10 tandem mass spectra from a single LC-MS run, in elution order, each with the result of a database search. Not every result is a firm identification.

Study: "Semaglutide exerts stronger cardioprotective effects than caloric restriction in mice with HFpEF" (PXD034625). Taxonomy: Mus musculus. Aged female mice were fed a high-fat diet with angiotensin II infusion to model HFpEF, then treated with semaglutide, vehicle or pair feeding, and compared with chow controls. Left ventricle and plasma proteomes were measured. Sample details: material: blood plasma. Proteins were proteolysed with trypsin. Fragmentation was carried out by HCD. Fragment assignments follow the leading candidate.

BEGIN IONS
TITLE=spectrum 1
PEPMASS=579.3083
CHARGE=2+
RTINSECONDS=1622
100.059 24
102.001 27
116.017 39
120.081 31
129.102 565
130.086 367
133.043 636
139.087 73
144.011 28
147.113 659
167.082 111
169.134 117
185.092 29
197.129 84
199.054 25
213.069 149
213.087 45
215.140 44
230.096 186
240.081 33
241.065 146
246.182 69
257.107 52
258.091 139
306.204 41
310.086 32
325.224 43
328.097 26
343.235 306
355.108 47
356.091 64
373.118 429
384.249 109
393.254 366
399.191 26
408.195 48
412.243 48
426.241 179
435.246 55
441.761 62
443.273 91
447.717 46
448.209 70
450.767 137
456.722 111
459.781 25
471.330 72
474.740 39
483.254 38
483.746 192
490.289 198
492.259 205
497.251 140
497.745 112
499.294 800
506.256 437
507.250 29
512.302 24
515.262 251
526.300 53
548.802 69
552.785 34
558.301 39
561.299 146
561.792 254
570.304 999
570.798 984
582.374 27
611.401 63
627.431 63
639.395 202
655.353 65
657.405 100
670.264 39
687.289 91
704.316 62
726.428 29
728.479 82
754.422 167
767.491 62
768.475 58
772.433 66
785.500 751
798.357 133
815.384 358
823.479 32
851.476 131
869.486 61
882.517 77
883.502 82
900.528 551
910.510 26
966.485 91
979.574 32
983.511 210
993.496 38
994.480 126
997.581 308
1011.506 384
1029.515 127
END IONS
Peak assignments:
| m/z | ion |
|---|---|
| 129.102 | y1-H2O |
| 130.086 | y1-NH3 |
| 133.043 | a1 |
| 147.113 | y1 |
| 169.134 | PV-CO internal |
| 185.092 | PD-CO internal |
| 197.129 | PV internal |
| 213.087 | PD internal |
| 230.096 | a2 |
| 240.081 | b2-H2O |
| 246.182 | y2 |
| 258.091 | b2 |
| 325.224 | y3-H2O |
| 343.235 | y3 |
| 355.108 | b3-H2O |
| 373.118 | b3 |
| 384.249 | y7-H2O 2+ |
| 393.254 | y7 2+ |
| 399.191 | b7-H2O 2+ |
| 408.195 | b7 2+ |
| 441.761 | y8-H2O 2+ |
| 443.273 | GTRK internal |
| 447.717 | b8-H2O 2+ |
| 448.209 | b8-NH3 2+ |
| 450.767 | y8 2+ |
| 456.722 | b8 2+ |
| 471.330 | y4 |
| 490.289 | y9-H2O 2+ |
| 497.251 | b9-H2O 2+ |
| 497.745 | b9-NH3 2+ |
| 499.294 | y9 2+ |
| 506.256 | b9 2+ |
| 570.304 | prec-H2O 2+ |
| 570.798 | prec-NH3 2+ |
| 627.431 | y5 |
| 655.353 | PDGTRK internal |
| 670.264 | b6-NH3 |
| 687.289 | b6 |
| 728.479 | y6 |
| 767.491 | y7-H2O |
| 768.475 | y7-NH3 |
| 785.500 | y7 |
| 798.357 | b7-NH3 |
| 815.384 | b7 |
| 882.517 | y8-H2O |
| 883.502 | y8-NH3 |
| 900.528 | y8 |
| 979.574 | y9-H2O |
| 983.511 | a9 |
| 993.496 | b9-H2O |
| 994.480 | b9-NH3 |
| 997.581 | y9 |
| 1011.506 | b9 |
Putative IDs:
1) C[Carbamidomethyl]PDGTRKPVK (almost certain)
Precursor error: -0.2 ppm; Cleavages seen: 9 of 9

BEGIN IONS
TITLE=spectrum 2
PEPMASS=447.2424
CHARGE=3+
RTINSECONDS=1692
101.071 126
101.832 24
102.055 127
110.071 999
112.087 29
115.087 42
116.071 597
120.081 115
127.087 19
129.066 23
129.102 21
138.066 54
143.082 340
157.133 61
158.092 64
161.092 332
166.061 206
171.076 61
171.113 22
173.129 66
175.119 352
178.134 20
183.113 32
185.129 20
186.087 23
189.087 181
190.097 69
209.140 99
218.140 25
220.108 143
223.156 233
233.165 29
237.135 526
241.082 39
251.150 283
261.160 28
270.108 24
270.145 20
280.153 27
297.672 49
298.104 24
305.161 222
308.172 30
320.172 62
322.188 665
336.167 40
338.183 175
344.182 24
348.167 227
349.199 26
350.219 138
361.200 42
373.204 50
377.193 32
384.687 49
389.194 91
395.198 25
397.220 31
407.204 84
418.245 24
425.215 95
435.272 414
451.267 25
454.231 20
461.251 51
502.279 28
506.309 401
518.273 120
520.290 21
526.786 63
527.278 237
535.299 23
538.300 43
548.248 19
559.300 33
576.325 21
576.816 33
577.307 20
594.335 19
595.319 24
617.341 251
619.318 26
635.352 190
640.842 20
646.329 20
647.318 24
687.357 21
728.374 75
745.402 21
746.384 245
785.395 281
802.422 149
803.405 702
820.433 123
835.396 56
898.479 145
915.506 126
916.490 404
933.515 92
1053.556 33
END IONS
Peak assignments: no assignments
Putative IDs: none found

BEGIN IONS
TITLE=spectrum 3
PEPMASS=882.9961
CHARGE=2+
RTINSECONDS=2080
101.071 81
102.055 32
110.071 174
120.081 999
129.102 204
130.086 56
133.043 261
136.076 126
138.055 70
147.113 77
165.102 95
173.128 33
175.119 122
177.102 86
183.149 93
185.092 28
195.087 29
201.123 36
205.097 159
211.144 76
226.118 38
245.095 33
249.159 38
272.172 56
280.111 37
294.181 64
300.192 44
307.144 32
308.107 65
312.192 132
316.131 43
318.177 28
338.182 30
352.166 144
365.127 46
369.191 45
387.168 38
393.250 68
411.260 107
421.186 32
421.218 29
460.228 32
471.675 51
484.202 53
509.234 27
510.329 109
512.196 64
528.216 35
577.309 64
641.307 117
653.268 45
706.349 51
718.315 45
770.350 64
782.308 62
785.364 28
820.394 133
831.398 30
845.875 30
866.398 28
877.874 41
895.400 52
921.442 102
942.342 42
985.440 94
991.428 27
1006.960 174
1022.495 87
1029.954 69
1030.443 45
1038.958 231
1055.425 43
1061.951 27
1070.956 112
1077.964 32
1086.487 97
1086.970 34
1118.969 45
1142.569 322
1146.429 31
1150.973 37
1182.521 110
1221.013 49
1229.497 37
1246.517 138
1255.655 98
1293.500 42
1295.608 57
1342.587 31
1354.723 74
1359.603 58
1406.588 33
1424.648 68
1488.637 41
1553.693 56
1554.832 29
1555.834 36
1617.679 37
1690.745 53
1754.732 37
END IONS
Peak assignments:
| m/z | ion |
|---|---|
| 102.055 | E immonium |
| 129.102 | y1-H2O |
| 130.086 | y1-NH3 |
| 147.113 | y1 |
| 183.149 | a2 |
| 211.144 | b2 |
| 294.181 | b3-H2O |
| 312.192 | b3 |
| 393.250 | b4-H2O |
| 411.260 | b4 |
| 510.329 | b5 |
| 1142.569 | y10 |
| 1255.655 | y11 |
| 1354.723 | y12 |
| 1554.832 | y14 |
| 1555.834 | y14 isotope |
Putative IDs:
1) PITVVLPEEVSKDNPK (more likely than not)

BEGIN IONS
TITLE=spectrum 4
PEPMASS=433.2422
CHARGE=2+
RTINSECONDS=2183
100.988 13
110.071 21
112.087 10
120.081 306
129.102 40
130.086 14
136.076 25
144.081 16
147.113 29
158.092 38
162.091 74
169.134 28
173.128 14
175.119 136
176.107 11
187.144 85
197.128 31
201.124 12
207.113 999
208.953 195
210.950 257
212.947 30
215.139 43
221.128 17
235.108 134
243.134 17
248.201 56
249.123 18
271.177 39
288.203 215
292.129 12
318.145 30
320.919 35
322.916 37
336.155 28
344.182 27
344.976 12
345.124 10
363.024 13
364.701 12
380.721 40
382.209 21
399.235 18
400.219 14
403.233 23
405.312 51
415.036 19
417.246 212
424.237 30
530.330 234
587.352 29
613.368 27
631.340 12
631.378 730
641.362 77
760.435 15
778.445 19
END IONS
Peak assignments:
| m/z | ion |
|---|---|
| 112.087 | R-NH3 immonium |
| 120.081 | F immonium |
| 158.092 | y1-NH3 |
| 175.119 | y1 |
| 187.144 | TI-CO internal |
| 197.128 | TI-H2O internal |
| 207.113 | a2 |
| 215.139 | TI internal |
| 221.128 | FT-CO internal |
| 235.108 | b2 |
| 243.134 | IE internal |
| 249.123 | FT internal |
| 271.177 | y2-NH3 |
| 288.203 | y2 |
| 318.145 | b3-H2O |
| 336.155 | b3 |
| 344.182 | TIE internal |
| 380.721 | y6-H2O 2+ |
| 399.235 | y3-H2O |
| 400.219 | y3-NH3 |
| 417.246 | y3 |
| 424.237 | prec-H2O 2+ |
| 530.330 | y4 |
| 613.368 | y5-H2O |
| 631.378 | y5 |
| 760.435 | y6-H2O |
| 778.445 | y6 |
Putative IDs:
1) SFTIELR (almost certain)
Precursor error: -0.8 ppm; Cleavages seen: 6 of 6; Source protein: Carboxypeptidase B2 (Cpb2, Q9JHH6)

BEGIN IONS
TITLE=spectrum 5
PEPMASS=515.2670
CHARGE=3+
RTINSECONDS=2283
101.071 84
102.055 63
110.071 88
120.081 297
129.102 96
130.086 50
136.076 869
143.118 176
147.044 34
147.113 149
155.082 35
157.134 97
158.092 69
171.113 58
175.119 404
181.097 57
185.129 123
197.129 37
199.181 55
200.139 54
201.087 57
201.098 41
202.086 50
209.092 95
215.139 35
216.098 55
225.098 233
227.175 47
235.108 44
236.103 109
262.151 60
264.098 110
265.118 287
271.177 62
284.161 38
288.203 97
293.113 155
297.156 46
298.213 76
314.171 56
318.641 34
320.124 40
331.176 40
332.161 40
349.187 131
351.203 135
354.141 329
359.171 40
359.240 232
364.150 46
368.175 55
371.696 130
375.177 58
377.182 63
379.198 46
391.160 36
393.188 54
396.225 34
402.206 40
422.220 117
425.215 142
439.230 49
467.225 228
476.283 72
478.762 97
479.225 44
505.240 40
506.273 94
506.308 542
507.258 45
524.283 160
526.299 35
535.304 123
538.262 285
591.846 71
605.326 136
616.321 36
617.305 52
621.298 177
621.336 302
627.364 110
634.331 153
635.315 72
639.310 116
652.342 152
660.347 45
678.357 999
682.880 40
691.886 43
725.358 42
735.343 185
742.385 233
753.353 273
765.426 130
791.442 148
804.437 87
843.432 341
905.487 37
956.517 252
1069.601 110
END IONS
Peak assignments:
| m/z | ion |
|---|---|
| 102.055 | E immonium |
| 110.071 | H immonium |
| 120.081 | F immonium |
| 143.118 | LG-CO internal |
| 157.134 | IA-CO internal |
| 158.092 | y1-NH3 |
| 171.113 | LG internal |
| 175.119 | y1 |
| 185.129 | IA internal |
| 216.098 | TN internal |
| 225.098 | b2 |
| 271.177 | y2-NH3 |
| 288.203 | y2 |
| 314.171 | EIA internal |
| 320.124 | GDF internal |
| 354.141 | b3 |
| 359.240 | y3 |
| 368.175 | b7-H2O 2+ |
| 377.182 | b7 2+ |
| 391.160 | GDFA internal |
| 396.225 | y7 2+ |
| 439.230 | a4 |
| 467.225 | b4 |
| 506.308 | y4 |
| 538.262 | b5 |
| 621.298 | b6-H2O |
| 621.336 | y5 |
| 639.310 | b6 |
| 660.347 | y12 2+ |
| 678.357 | y6 |
| 725.358 | a7 |
| 735.343 | b7-H2O |
| 753.353 | b7 |
| 791.442 | y7 |
| 905.487 | y8 |
Putative IDs:
1) SHEIATNLGDFALR (about even)
2) SHEIATNLGDFAIR (about even)
Mass alone cannot separate the I and L versions.

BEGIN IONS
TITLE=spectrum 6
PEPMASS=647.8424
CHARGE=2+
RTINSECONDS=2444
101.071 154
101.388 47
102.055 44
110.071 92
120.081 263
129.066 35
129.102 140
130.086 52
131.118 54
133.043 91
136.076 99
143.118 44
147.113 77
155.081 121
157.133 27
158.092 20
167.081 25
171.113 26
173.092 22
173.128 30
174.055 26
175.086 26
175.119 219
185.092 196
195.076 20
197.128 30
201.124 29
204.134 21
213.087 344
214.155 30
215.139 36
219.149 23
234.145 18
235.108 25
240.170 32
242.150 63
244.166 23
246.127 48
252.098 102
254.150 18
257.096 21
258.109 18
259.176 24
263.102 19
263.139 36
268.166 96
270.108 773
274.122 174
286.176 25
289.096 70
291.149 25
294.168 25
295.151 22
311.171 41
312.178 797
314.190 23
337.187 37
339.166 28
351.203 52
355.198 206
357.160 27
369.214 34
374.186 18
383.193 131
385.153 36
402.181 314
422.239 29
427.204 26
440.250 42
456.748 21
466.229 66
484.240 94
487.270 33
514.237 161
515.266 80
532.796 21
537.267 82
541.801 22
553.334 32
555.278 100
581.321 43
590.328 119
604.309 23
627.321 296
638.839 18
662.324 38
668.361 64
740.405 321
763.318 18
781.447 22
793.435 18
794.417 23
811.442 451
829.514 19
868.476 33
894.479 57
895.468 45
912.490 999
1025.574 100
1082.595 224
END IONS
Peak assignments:
| m/z | ion |
|---|---|
| 110.071 | H immonium |
| 143.118 | GL-CO internal |
| 155.081 | PG internal |
| 158.092 | y1-NH3 |
| 171.113 | GL internal |
| 173.092 | TA internal |
| 173.128 | LS-CO internal |
| 175.119 | y1 |
| 185.092 | a2 |
| 195.076 | b2-H2O |
| 197.128 | LT-H2O internal |
| 201.124 | LS internal |
| 213.087 | b2 |
| 215.139 | LT internal |
| 252.098 | b3-H2O |
| 268.166 | PGL internal |
| 270.108 | b3 |
| 286.176 | LTA internal |
| 294.168 | y2-H2O |
| 295.151 | y2-NH3 |
| 312.178 | y2 |
| 355.198 | a4 |
| 369.214 | PGLT internal |
| 383.193 | b4 |
| 427.204 | y3 |
| 440.250 | PGLTA internal |
| 456.748 | y8 2+ |
| 466.229 | b5-H2O |
| 484.240 | b5 |
| 514.237 | y4 |
| 532.796 | y10-H2O 2+ |
| 537.267 | b6-H2O |
| 541.801 | y10 2+ |
| 553.334 | PGLTAL internal |
| 555.278 | b6 |
| 581.321 | y11-H2O 2+ |
| 590.328 | y11 2+ |
| 627.321 | y5 |
| 638.839 | prec-H2O 2+ |
| 668.361 | b7 |
| 740.405 | y6 |
| 781.447 | b8 |
| 793.435 | y7-H2O |
| 794.417 | y7-NH3 |
| 811.442 | y7 |
| 868.476 | b9 |
| 894.479 | y8-H2O |
| 895.468 | y8-NH3 |
| 912.490 | y8 |
| 1025.574 | y9 |
| 1082.595 | y10 |
Putative IDs:
1) DPGLTALLSDHR (almost certain)
Precursor error: +2.0 ppm; Cleavages seen: 11 of 11; Source protein: Hemopexin (Hpx, Q91X72)

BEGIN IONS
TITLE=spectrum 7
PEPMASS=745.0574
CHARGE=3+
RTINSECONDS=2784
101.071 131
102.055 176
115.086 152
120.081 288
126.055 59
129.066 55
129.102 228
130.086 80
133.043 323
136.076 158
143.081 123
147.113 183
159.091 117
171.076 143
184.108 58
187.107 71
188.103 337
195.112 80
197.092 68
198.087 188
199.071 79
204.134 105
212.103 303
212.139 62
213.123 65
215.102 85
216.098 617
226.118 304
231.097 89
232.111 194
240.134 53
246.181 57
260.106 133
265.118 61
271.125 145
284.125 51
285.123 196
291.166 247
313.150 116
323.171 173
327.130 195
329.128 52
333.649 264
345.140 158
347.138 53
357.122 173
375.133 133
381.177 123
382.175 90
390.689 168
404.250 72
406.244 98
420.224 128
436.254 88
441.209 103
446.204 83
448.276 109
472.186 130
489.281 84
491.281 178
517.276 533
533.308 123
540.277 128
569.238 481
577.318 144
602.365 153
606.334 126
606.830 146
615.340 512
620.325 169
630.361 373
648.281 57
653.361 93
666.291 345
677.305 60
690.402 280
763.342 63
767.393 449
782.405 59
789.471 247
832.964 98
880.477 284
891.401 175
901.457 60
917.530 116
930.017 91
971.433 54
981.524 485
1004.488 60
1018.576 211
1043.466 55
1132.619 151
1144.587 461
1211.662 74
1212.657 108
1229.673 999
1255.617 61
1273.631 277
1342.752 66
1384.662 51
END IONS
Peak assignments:
| m/z | ion |
|---|---|
| 101.071 | Q immonium |
| 102.055 | E immonium |
| 129.102 | y1-H2O |
| 130.086 | y1-NH3 |
| 133.043 | C(cam) immonium |
| 147.113 | y1 |
| 187.107 | a2 |
| 197.092 | b2-H2O |
| 215.102 | b2 |
| 246.181 | y2 |
| 313.150 | PNT internal |
| 323.171 | PPQ internal |
| 347.138 | a3 |
| 357.122 | b3-H2O |
| 375.133 | b3 |
| 420.224 | PPPQ internal |
| 436.254 | PPQI internal |
| 441.209 | PNTQ internal |
| 448.276 | y4 |
| 472.186 | b4 |
| 517.276 | PPPPQ internal |
| 533.308 | PPPQI internal |
| 540.277 | PNTQV internal |
| 569.238 | b5 |
| 577.318 | y5 |
| 606.334 | y11-H2O 2+ |
| 606.830 | y11-NH3 2+ |
| 615.340 | y11 2+ |
| 630.361 | PPPPQI internal |
| 648.281 | b6-H2O |
| 653.361 | PNTQVI internal |
| 666.291 | b6 |
| 690.402 | y6 |
| 763.342 | b7 |
| 789.471 | y7 |
| 832.964 | y15 2+ |
| 891.401 | b8 |
| 917.530 | y8 |
| 930.017 | y17 2+ |
| 1004.488 | b9 |
| 1018.576 | y9 |
| 1132.619 | y10 |
| 1211.662 | y11-H2O |
| 1212.657 | y11-NH3 |
| 1229.673 | y11 |
| 1342.752 | y12 |
Putative IDs:
1) [Delta:H(2)C(2)]-TSC[Carbamidomethyl]PPPPQIPNTQVIETTVK (highly likely)
Precursor error: +1.9 ppm; Cleavages seen: 17 of 19; Source protein: Complement factor H (Cfh, P06909)

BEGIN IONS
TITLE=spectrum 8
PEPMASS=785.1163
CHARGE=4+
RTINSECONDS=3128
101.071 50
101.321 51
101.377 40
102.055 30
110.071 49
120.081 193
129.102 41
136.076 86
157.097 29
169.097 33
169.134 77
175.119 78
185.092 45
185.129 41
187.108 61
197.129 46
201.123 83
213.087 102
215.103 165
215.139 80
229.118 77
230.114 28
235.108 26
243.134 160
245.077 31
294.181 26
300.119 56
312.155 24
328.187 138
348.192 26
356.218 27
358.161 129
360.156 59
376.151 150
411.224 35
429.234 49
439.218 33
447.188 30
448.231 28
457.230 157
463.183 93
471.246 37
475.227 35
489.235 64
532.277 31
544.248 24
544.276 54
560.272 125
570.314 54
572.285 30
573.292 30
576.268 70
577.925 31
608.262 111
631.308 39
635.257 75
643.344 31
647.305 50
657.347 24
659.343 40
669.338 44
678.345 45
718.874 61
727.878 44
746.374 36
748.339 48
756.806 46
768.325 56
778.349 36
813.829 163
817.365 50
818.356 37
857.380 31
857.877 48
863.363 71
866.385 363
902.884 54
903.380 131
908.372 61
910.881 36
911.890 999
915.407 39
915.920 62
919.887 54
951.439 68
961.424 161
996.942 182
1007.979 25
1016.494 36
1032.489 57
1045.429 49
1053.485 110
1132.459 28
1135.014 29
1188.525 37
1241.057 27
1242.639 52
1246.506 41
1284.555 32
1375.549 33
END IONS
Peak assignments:
| m/z | ion |
|---|---|
| 102.055 | E immonium |
| 110.071 | H immonium |
| 120.081 | F immonium |
| 129.102 | VG-CO internal |
| 157.097 | VG internal |
| 169.134 | VP-CO internal |
| 175.119 | y1 |
| 185.129 | LA internal |
| 187.108 | a2 |
| 197.129 | VP internal |
| 201.123 | IS internal |
| 215.103 | b2 |
| 215.139 | LE-CO internal |
| 229.118 | DL internal |
| 243.134 | LE internal |
| 328.187 | b3 |
| 356.218 | LEI internal |
| 358.161 | DLE internal |
| 376.151 | P[Oxidation]DF internal |
| 429.234 | a4 |
| 439.218 | b4-H2O |
| 448.231 | PVGGH internal |
| 457.230 | b4 |
| 463.183 | SP[Oxidation]DF internal |
| 471.246 | DLEI internal |
| 475.227 | y4 |
| 489.235 | P[Oxidation]DFL internal |
| 560.272 | P[Oxidation]DFLA internal |
| 570.314 | b5 |
| 608.262 | y16 3+ |
| 635.257 | y5 |
| 657.347 | b6 |
| 659.343 | P[Oxidation]DFLAV internal |
| 748.339 | y6 |
| 756.806 | y12 2+ |
| 813.829 | y14 2+ |
| 863.363 | y15 2+ |
| 902.884 | y16-H2O 2+ |
| 903.380 | y16-NH3 2+ |
| 908.372 | y7 |
| 911.890 | y16 2+ |
| 961.424 | y17 2+ |
| 996.942 | y18 2+ |
| 1032.489 | b9 |
| 1045.429 | y8 |
| 1053.485 | y19 2+ |
| 1132.459 | y9 |
| 1241.057 | y22 2+ |
| 1246.506 | y10 |
| 1375.549 | y11 |
Putative IDs:
1) VDLEISP[Oxidation]DFLAVPVGGHENSHC[Carbamidomethyl]IC[Carbamidomethyl]GNER (more likely than not)

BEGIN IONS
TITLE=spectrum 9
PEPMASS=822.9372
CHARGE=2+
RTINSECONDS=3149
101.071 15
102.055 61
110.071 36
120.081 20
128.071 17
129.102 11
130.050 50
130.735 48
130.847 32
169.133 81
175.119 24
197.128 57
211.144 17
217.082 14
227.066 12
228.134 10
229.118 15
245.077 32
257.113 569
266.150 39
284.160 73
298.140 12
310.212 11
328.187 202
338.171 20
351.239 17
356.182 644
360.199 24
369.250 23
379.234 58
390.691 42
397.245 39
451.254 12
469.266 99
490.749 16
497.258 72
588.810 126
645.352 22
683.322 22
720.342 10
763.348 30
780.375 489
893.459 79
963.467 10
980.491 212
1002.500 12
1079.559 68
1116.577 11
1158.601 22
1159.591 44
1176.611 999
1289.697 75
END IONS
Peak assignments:
| m/z | ion |
|---|---|
| 101.071 | Q immonium |
| 102.055 | E immonium |
| 110.071 | H immonium |
| 128.071 | b1 |
| 169.133 | PV-CO internal |
| 175.119 | y1 |
| 197.128 | PV internal |
| 211.144 | LP internal |
| 229.118 | a2 |
| 257.113 | b2 |
| 266.150 | PVS-H2O internal |
| 284.160 | PVS internal |
| 310.212 | VLP internal |
| 328.187 | a3 |
| 338.171 | b3-H2O |
| 356.182 | b3 |
| 360.199 | y3 |
| 390.691 | y7 2+ |
| 397.245 | LPVS internal |
| 451.254 | b4-H2O |
| 469.266 | b4 |
| 490.749 | y9 2+ |
| 497.258 | y4 |
| 588.810 | y11 2+ |
| 645.352 | y12 2+ |
| 683.322 | y6 |
| 763.348 | y7-NH3 |
| 780.375 | y7 |
| 893.459 | y8 |
| 963.467 | y9-NH3 |
| 980.491 | y9 |
| 1079.559 | y10 |
| 1158.601 | y11-H2O |
| 1159.591 | y11-NH3 |
| 1176.611 | y11 |
| 1289.697 | y12 |
Putative IDs:
1) [Formyl]-VEVLPVSLPGEHGQR (highly likely)
Precursor error: -2.0 ppm; Cleavages seen: 12 of 14; Source protein: Fibronectin (Fn1, P11276)

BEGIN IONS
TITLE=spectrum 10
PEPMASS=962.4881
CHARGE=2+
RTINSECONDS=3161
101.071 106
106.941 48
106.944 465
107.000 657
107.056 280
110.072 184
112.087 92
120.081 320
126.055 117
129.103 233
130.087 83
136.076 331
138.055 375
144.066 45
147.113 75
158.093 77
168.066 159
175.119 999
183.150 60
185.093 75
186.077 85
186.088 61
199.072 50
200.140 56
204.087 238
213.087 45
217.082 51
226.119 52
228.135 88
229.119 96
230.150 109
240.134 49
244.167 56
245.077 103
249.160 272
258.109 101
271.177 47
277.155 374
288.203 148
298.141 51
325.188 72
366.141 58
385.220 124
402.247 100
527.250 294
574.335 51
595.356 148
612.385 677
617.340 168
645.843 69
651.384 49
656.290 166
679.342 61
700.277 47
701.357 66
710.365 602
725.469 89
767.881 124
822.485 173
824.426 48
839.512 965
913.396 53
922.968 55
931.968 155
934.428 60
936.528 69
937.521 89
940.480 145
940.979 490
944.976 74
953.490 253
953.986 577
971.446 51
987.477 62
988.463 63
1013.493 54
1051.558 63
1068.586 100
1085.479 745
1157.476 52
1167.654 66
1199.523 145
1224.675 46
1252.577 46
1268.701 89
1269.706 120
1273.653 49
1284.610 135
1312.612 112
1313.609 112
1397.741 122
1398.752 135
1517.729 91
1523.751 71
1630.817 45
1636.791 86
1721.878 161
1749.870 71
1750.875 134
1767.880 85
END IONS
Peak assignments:
| m/z | ion |
|---|---|
| 112.087 | R-NH3 immonium |
| 136.076 | Y immonium |
| 158.093 | y1-NH3 |
| 175.119 | y1 |
| 200.140 | NI-CO internal |
| 228.135 | NI internal |
| 249.160 | a2 |
| 271.177 | y2-NH3 |
| 277.155 | b2 |
| 288.203 | y2 |
| 325.188 | NIP internal |
| 385.220 | y3-NH3 |
| 402.247 | y3 |
| 527.250 | b4 |
| 595.356 | y5-NH3 |
| 612.385 | y5 |
| 656.290 | b5 |
| 725.469 | y6 |
| 767.881 | y13 2+ |
| 822.485 | y7-NH3 |
| 824.426 | y14 2+ |
| 839.512 | y7 |
| 936.528 | y8-H2O |
| 937.521 | y8-NH3 |
| 953.490 | prec-H2O 2+ |
| 953.986 | prec-NH3 2+ |
| 1051.558 | y9-NH3 |
| 1068.586 | y9 |
| 1085.479 | b9 |
| 1167.654 | y10 |
| 1199.523 | b10 |
| 1268.701 | y11 |
| 1269.706 | y11 isotope |
| 1284.610 | a11 |
| 1312.612 | b11 |
| 1313.609 | b11 isotope |
| 1397.741 | y12 |
| 1398.752 | y12 isotope |
| 1517.729 | y13-NH3 |
| 1630.817 | y14-NH3 |
| 1636.791 | b14 |
| 1721.878 | a15 |
| 1749.870 | b15 |
| 1750.875 | b15 isotope |
Putative IDs:
1) LYIDETVNDNIPLNLR with a sodium ion in place of a proton (+21.982 Da); the site is not settled (highly likely)
Source protein: Fibrinogen beta chain (Fgb, Q8K0E8)